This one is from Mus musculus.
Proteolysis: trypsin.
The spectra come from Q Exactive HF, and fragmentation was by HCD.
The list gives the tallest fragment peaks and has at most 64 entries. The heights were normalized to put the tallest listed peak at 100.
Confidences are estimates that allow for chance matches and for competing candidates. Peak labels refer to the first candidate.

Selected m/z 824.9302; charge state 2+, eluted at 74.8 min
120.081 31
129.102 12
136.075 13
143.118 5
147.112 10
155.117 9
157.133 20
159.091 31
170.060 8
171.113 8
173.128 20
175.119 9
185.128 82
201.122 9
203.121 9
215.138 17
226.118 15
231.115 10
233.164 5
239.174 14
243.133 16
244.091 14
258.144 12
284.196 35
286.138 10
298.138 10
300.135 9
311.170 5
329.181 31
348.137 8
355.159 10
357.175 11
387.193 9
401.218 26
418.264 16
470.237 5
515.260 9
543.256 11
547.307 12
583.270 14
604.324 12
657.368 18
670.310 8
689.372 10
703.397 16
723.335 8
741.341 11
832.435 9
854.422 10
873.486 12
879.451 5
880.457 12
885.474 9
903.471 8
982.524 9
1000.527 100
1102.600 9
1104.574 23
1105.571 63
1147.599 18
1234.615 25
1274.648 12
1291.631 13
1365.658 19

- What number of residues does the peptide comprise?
  16 residues.

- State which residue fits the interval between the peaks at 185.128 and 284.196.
  The spacing of 99.068 matches valine (V), whose residue mass is 99.068.

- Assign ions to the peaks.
  y1 = 147.112, y4 = 418.264, y5 = 547.307, y7 = 703.397, y8 = 832.435, y9 = 903.471, y10 = 1000.527, y11 = 1147.599, y12 = 1234.615, y13 = 1365.658, b2 = 185.128, b3 = 284.196, y1-H2O = 129.102, y9-H2O = 885.474, y10-H2O = 982.524, a2 = 157.133, internal EGV = 286.138, internal PAE = 298.138, internal PAEG = 355.159, internal AEGV = 357.175, internal PAEGVE = 583.270, imm F = 120.081

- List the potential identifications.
  IAVMSFPAEGVESAIK (99%)

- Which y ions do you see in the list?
  y1, y4, y5, y7, y8, y9, y10, y11, y12 and y13.

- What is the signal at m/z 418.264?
  The peak at m/z 418.264 belongs to y4, i.e. the last 4 residues (SAIK), charge 1+.

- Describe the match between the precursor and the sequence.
  Taking 824.9344 as the calculated m/z, the error equals -5.1 ppm.